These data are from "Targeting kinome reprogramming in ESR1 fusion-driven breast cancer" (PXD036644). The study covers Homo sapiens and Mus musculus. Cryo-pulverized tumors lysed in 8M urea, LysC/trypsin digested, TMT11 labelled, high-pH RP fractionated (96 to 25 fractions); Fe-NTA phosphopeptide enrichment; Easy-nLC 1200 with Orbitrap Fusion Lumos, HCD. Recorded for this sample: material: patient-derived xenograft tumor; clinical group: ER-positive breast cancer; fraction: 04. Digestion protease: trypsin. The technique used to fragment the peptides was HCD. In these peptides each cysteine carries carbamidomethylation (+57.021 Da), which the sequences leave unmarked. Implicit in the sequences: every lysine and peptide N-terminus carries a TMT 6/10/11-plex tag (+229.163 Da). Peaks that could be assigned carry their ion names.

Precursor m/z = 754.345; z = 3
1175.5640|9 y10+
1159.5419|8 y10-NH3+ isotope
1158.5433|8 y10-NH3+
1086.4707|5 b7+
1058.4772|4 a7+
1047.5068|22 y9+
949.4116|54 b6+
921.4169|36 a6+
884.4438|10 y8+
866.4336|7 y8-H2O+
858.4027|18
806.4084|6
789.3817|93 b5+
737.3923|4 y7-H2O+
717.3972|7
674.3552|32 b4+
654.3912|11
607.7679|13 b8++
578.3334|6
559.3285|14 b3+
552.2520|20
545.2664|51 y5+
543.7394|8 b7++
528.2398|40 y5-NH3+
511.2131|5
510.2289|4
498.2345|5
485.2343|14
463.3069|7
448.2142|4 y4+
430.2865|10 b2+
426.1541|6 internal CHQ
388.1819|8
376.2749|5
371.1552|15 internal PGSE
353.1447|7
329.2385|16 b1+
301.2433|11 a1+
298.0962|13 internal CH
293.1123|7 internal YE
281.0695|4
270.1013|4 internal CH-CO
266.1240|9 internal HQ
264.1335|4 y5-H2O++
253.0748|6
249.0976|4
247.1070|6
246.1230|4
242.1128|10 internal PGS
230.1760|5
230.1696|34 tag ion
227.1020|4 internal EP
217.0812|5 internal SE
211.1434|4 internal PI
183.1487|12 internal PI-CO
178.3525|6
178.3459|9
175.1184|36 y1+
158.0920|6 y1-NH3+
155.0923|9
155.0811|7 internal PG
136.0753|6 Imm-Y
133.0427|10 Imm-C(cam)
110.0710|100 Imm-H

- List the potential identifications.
  VTEDDCHQYEPIPGSER
Confidence in the match: near certain
Could also be: none close

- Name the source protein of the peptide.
  Complement component C8 alpha chain (C8a, Q8K182, Mus musculus), residues 135 to 151.